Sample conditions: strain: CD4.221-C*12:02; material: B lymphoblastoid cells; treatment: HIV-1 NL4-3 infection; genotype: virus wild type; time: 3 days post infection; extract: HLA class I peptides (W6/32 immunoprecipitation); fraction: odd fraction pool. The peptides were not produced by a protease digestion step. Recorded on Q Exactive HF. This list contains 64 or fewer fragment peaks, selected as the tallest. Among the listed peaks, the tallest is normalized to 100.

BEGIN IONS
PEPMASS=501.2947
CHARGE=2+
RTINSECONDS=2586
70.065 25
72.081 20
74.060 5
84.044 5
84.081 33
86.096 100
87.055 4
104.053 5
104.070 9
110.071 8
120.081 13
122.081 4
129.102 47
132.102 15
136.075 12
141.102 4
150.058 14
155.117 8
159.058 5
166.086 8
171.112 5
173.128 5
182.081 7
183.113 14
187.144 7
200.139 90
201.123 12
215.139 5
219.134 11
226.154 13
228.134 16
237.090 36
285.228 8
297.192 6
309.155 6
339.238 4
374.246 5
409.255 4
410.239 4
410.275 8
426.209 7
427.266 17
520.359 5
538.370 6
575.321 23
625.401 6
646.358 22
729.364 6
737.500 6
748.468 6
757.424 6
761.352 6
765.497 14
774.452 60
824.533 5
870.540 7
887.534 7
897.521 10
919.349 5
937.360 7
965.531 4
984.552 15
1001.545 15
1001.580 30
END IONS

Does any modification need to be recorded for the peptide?
No modifications to list.

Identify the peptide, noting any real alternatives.
NIKAPKISM [0.99]

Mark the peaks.
y1 (150.06); y2 (237.09); y5 (575.32); y6 (646.36); y7 (774.45); y8 (887.53); b2 (228.13); b4 (427.27); b7 (765.50); y7-NH3 (757.42); b4-H2O (409.26); b4-NH3 (410.24); b7-NH3 (748.47); b7-H2O²⁺ (374.25); a1 (87.06); a2 (200.14); a7 (737.50); prec (1001.58); internal IS-CO (173.13); internal IS-H2O (183.11); internal IS (201.12); internal PK (226.15); internal KAP (297.19); internal PKI (339.24); internal IKAP (410.28); immonium P (70.07); immonium K-NH3 (84.08); immonium L/I (86.10); immonium M (104.05)

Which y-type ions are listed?
y1, y2, y5, y6, y7 and y8.

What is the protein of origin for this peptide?
Neuroblast differentiation-associated protein AHNAK (AHNAK, Q09666, Homo sapiens), residues 940 to 948.

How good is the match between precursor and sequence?
A theoretical m/z of 501.2942 puts the error at +0.9 ppm.